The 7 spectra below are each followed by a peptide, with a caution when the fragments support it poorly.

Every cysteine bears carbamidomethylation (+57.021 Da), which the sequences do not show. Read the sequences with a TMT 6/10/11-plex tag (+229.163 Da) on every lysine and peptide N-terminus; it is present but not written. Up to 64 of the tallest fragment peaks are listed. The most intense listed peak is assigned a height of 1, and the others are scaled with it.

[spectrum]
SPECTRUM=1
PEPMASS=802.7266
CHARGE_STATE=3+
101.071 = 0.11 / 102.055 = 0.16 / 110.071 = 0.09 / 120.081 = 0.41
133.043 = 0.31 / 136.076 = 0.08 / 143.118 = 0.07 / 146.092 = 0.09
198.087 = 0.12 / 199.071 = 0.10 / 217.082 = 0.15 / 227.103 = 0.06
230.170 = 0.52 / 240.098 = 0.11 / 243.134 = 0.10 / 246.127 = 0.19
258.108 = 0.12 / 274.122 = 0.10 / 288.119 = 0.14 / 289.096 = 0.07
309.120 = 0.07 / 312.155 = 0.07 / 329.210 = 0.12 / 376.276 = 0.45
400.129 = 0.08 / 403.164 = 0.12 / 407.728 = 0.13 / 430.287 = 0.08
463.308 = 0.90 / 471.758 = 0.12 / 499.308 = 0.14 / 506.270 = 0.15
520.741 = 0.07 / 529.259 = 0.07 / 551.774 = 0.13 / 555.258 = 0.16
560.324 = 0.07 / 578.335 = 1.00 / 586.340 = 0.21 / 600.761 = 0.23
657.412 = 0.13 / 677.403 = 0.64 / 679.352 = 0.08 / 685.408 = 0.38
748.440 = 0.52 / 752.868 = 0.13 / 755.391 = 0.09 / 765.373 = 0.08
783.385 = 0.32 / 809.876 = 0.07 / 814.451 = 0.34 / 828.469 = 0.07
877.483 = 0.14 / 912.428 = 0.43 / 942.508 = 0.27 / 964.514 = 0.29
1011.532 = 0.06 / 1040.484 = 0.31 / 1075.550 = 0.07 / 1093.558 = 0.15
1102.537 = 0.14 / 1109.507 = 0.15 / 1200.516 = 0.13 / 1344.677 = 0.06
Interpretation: SLS(ph)SVEQCLESEAVDSK
Reliability: high
Other candidates: SLSS(ph)VEQCLESEAVDSK (very low)
Modified residues: phosphorylation on S3
Formula: C91[13C]8H167N22[15N]2O40PS
Explained peaks (top candidate): 376.276 y1, 463.308 y2, 578.335 y3, 677.403 y4, 748.440 y5, 877.483 y6, 964.514 y7, 1093.558 y8, 430.287 b2, 783.385 b5, 912.428 b6, 1040.484 b7, 1200.516 b8, 560.324 y3-18, 1075.550 y8-18, 499.308 b3-98, 586.340 b4-98, 685.408 b5-98, 765.373 b5-18, 814.451 b6-98, 942.508 b7-98, 1102.537 b8-98, 1344.677 b10-98, 755.391 a5, 199.071 internal ES-18, 217.082 internal ES, 240.098 internal EQ-18, 243.134 internal LE, 246.127 internal CL-28, 258.108 internal EQ, 274.122 internal CL, 288.119 internal SEA, 289.096 internal QC, 403.164 internal CLE, 101.071 Q immonium, 102.055 E immonium, 133.043 C(cam) immonium, 230.170 tag ion

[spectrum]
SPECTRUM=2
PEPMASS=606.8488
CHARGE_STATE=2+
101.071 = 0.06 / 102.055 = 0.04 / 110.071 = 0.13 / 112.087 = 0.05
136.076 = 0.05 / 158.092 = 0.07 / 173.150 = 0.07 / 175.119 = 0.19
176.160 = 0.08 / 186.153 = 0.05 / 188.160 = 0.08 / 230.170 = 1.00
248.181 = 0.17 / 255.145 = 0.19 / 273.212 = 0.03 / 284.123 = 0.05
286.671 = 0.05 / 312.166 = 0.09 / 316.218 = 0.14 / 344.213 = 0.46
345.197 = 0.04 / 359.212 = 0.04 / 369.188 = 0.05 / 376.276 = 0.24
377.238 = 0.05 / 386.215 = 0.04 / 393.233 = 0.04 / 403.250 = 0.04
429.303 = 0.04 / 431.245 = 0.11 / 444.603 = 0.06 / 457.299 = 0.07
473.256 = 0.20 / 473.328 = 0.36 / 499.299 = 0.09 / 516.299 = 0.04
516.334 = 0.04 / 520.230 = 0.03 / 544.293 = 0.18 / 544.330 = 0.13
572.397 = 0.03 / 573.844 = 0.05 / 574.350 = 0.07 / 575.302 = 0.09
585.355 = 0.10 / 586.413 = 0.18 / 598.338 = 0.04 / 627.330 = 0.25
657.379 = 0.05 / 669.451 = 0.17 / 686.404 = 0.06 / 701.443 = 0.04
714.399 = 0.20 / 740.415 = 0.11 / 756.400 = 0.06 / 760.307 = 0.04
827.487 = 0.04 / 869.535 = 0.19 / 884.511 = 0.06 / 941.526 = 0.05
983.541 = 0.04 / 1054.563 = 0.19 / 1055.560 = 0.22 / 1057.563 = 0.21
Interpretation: NLQEIGGPR
Reliability: very high
Modified residues: only the fixed ones
Formula: C49[13C]4H90N15[15N]O16
Explained peaks: 175.119 y1, 386.215 y4, 499.299 y5, 756.400 y7, 344.213 b1, 457.299 b2, 585.355 b3, 714.399 b4, 827.487 b5, 884.511 b6, 941.526 b7, 158.092 y1-17, 255.145 y2-17, 312.166 y3-17, 369.188 y4-17, 316.218 a1, 429.303 a2, 686.404 a4, 598.338 p-17^2, 101.071 Q immonium, 102.055 E immonium, 112.087 R-17 immonium, 230.170 tag ion

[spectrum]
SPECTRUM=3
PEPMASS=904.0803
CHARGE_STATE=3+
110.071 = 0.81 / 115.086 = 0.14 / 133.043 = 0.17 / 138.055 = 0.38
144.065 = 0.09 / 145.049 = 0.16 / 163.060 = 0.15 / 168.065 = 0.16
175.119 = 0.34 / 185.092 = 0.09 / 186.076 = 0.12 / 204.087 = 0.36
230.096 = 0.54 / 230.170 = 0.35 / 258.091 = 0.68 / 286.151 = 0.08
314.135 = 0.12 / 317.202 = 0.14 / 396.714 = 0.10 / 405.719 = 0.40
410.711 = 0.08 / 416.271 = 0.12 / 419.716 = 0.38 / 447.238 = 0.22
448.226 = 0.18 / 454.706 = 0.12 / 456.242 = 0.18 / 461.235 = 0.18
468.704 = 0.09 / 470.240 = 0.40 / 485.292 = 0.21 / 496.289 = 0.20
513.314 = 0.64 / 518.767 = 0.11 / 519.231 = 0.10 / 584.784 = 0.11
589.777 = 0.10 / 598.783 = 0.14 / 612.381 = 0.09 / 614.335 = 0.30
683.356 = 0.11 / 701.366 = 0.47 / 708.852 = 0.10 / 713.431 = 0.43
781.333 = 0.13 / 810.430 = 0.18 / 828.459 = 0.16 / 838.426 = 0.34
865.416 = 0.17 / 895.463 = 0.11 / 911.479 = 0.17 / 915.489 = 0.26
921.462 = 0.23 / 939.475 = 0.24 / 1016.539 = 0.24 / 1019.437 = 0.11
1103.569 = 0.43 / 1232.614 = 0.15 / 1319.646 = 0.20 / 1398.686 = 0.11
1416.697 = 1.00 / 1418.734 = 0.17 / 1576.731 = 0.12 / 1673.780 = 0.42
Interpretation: SVS(ph)ESHTPCPSESTSDTVPLQR
Reliability: high
Modified residues: phosphorylation on S3
Formula: C105[13C]4H178N30[15N]O45PS
Explained peaks: 175.119 y1, 513.314 y4, 612.381 y5, 713.431 y6, 828.459 y7, 915.489 y8, 1016.539 y9, 1103.569 y10, 1232.614 y11, 1319.646 y12, 1416.697 y13, 708.852 y13^2, 1576.731 y14, 1673.780 y15, 317.202 b1, 416.271 b2, 468.704 b6^2, 519.231 b7^2, 286.151 y2-17, 496.289 y4-17, 1398.686 y13-18, 485.292 b3-98, 614.335 b4-98, 701.366 b5-98, 781.333 b5-18, 838.426 b6-98, 419.716 b6-98^2, 939.475 b7-98, 1019.437 b7-18, 470.240 b7-98^2, 518.767 b8-98^2, 598.783 b9-98^2, 185.092 internal PS, 230.096 internal PC-28, 258.091 internal PC, 314.135 internal PSE, 110.071 H immonium, 133.043 C(cam) immonium, 230.170 tag ion

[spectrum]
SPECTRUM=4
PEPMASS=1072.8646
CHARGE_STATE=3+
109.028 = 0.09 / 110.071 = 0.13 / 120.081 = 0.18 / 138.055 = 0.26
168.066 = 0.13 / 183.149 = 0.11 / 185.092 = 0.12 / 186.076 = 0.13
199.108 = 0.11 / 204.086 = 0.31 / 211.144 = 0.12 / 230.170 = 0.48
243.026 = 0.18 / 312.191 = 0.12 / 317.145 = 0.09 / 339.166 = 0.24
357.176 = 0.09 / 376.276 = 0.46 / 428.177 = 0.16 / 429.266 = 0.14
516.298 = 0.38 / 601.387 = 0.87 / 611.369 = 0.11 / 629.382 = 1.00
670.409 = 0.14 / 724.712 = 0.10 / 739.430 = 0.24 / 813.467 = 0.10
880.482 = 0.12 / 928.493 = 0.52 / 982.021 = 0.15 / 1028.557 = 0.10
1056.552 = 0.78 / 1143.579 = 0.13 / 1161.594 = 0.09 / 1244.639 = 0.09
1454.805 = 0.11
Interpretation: AQSLPSDQPTGTFSPLTTSDTSS(ph)PQK
Reliability: high
Modified residues: phosphorylation on S23
Formula: C129[13C]8H221N32[15N]2O52P
Explained peaks: 376.276 y1, 601.387 y3, 429.266 b2, 516.298 b3, 629.382 b4, 813.467 b6, 928.493 b7, 1056.552 b8, 670.409 y4-98, 1161.594 y9-98, 611.369 b4-18, 1028.557 a8, 183.149 internal LP-28, 185.092 internal PS, 199.108 internal PT, 211.144 internal LP, 312.191 internal PLT, 357.176 internal PTGT, 428.177 internal PSDQ, 120.081 F immonium, 230.170 tag ion

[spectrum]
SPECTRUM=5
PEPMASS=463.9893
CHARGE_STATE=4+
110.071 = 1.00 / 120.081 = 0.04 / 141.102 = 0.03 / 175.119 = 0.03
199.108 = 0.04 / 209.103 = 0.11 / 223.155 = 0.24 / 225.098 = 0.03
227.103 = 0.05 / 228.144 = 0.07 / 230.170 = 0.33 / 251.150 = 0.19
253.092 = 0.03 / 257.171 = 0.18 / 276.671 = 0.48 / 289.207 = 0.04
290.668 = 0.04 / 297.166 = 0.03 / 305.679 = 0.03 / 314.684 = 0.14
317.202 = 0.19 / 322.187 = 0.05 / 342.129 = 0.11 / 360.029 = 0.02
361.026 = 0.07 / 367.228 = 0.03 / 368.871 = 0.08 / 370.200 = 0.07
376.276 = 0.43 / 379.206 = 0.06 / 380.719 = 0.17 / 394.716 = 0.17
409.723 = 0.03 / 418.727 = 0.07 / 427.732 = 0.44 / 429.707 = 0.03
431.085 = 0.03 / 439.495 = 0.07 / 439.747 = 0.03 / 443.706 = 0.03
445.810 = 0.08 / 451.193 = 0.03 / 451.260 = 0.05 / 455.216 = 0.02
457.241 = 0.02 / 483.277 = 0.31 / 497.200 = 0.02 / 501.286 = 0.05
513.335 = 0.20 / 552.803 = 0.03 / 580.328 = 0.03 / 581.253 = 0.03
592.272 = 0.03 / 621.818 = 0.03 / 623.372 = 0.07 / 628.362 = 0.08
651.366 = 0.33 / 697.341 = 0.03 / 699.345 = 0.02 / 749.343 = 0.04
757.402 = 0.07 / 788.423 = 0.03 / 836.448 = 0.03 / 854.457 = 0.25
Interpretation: SPS(ph)PAHLPEDHK
Reliability: very high
Modified residues: phosphorylation on S3
Formula: C73[13C]8H128N19[15N]2O26P
Explained peaks: 376.276 y1, 513.335 y2, 257.171 y2^2, 628.362 y3, 314.684 y3^2, 757.402 y4, 379.206 y4^2, 854.457 y5, 427.732 y5^2, 552.803 y7^2, 368.871 y7^3, 317.202 b1, 581.253 b3, 749.343 b5, 443.706 b6^2, 305.679 y3-18^2, 370.200 y4-18^2, 836.448 y5-18, 418.727 y5-18^2, 483.277 b3-98, 580.328 b4-98, 651.366 b5-98, 788.423 b6-98, 394.716 b6-98^2, 451.260 b7-98^2, 621.818 b10-98^2, 289.207 a1, 439.495 p-98^4, 199.108 internal PE-28, 209.103 internal AH, 223.155 internal HL-28, 225.098 internal DH-28, 227.103 internal PE, 251.150 internal HL, 253.092 internal DH, 322.187 internal AHL, 342.129 internal PED, 455.216 internal LPED, 110.071 H immonium, 230.170 tag ion, 439.747 p-98^4 iso1

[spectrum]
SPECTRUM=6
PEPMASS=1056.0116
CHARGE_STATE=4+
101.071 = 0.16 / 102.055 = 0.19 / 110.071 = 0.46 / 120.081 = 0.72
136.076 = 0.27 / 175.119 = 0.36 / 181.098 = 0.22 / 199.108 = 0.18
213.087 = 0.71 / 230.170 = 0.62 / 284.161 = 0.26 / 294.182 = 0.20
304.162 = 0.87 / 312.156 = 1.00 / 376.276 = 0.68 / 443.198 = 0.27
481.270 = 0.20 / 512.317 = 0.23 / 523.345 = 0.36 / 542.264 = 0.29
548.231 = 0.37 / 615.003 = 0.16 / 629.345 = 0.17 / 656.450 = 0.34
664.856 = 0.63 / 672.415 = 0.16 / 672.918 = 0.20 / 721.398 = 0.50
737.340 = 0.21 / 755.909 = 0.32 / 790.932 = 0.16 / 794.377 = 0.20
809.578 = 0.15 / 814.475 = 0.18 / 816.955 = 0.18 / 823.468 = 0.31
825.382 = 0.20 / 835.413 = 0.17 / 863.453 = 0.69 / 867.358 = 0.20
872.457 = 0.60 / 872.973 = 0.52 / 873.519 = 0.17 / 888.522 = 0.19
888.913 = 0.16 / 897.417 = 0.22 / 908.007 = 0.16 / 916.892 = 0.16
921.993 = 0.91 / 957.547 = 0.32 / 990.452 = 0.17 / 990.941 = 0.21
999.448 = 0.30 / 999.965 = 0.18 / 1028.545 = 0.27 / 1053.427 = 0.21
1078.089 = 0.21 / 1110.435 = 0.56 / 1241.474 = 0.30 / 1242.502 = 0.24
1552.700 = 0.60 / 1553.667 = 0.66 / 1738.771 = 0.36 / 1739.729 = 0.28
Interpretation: KS(ph)PASTFALSSQVPDVMVVGEPTLMGGEFGDEDER
Reliability: moderate
Other candidates: KSPAS(ph)TFALSSQVPDVMVVGEPTLMGGEFGDEDER (very low)
Explained peaks (top candidate): 175.119 y1, 304.162 y2, 548.231 y4, 1110.435 y10, 1241.474 y11, 664.856 b8^2, 721.398 b9^2, 872.457 b12^2, 921.993 b13^2, 656.450 b2-98, 672.415 b9-98^2, 755.909 b10-18^2, 863.453 b12-18^2, 312.156 internal VPD, 443.198 internal PDVM, 542.264 internal PDVMV, 101.071 Q immonium, 102.055 E immonium, 120.081 F immonium, 230.170 tag ion, 672.918 b9-98^2 iso1

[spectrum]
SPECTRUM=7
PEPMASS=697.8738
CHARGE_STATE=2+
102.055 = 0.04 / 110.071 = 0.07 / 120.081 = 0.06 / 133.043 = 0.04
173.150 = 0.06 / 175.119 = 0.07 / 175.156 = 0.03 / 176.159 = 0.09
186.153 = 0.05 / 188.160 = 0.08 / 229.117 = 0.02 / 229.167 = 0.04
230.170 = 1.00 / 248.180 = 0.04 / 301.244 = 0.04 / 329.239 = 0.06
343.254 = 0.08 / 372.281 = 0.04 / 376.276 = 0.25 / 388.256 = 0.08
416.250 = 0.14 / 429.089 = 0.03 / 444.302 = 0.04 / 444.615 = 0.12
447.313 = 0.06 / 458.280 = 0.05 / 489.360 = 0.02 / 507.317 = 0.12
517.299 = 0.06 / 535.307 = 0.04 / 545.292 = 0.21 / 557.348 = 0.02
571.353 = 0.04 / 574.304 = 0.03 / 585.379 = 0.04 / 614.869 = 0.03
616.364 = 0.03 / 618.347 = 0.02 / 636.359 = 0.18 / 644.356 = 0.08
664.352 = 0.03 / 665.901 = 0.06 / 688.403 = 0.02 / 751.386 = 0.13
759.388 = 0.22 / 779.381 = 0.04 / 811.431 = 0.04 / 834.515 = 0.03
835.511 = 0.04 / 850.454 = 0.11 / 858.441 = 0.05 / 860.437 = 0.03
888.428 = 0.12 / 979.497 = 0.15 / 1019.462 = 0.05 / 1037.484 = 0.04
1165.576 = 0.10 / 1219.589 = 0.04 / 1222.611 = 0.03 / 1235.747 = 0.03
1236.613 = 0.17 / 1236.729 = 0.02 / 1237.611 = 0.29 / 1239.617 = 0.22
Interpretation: WEVDEMK
Reliability: very high
Modified residues: only the fixed ones
Formula: C57[13C]8H101N11[15N]2O18S
Explained peaks: 376.276 y1, 507.317 y2, 636.359 y3, 751.386 y4, 850.454 y5, 979.497 y6, 416.250 b1, 545.292 b2, 644.356 b3, 759.388 b4, 888.428 b5, 1019.462 b6, 618.347 y3-18, 388.256 a1, 517.299 a2, 616.364 a3, 860.437 a5, 102.055 E immonium, 230.170 tag ion

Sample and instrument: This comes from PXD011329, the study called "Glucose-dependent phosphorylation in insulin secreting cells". The sample originates from Rattus norvegicus. RIPA lysis, TCEP reduction, iodoacetamide alkylation, methanol/chloroform precipitation, trypsin/LysC digestion, TMT10plex labelling and pooling, TiO2 phosphopeptide enrichment; nano RP-LC MS/MS on an LTQ Orbitrap Elite with C18 PepMap columns. Protease: trypsin. The data come from LTQ Orbitrap Elite.